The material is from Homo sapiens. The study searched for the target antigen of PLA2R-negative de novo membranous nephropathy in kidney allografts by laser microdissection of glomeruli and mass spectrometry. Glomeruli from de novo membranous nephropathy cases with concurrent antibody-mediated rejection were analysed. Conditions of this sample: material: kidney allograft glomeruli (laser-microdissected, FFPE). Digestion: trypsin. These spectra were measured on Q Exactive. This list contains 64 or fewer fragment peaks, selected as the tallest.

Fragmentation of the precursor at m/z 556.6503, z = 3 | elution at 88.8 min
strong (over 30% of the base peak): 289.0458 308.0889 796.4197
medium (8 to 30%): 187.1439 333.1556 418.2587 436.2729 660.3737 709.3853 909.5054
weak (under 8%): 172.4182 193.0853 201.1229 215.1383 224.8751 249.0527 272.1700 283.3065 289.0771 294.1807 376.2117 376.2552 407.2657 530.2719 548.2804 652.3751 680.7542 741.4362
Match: TLFANIVLSGGSTLFK, probability 99%
Error: -0.2 ppm
Intensity explained: 44%
Cleavages seen: 8 of 15
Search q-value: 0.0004
Protein match: Beta-centractin (ACTR1B, P42025)
Peak labels:
y2 294.18
y3 407.27
y6 652.38
y7 709.39
y8 796.42
y9 909.51
b2 215.14
b6 660.37
b7-H2O 741.44
a2 187.14
int LS 201.12
int FAN 333.16